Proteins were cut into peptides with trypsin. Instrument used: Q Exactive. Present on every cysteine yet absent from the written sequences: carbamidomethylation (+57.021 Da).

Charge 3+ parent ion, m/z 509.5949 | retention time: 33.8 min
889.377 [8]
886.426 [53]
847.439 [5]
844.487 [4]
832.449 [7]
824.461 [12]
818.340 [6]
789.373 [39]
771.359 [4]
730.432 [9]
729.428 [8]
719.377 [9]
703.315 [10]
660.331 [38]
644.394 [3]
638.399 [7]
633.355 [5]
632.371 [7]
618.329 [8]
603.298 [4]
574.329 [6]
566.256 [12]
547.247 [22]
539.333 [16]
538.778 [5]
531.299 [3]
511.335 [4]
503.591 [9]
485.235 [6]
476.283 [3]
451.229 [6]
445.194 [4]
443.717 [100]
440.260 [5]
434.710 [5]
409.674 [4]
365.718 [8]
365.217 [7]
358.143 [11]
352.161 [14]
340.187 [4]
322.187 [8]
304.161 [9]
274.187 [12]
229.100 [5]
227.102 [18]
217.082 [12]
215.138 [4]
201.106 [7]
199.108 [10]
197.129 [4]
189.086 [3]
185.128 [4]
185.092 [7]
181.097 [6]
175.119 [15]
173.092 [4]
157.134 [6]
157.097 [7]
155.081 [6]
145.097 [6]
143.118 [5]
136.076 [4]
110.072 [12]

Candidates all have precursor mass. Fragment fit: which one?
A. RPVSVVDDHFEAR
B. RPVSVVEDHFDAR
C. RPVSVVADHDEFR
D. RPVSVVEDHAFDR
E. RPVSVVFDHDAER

C fits best.

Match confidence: high
Peak labels:
- y1, 175.119
- y2, 322.187
- y3, 451.229
- y4, 566.256
- y5, 703.315
- y5++, 352.161
- y6, 818.340
- y6++, 409.674
- y7, 889.377
- y7++, 445.194
- b4, 440.260
- b5, 539.333
- b6, 638.399
- b8, 824.461
- b10++, 538.778
- b11++, 603.298
- a5, 511.335
- precursor-H2O+++, 503.591
- immonium H, 110.072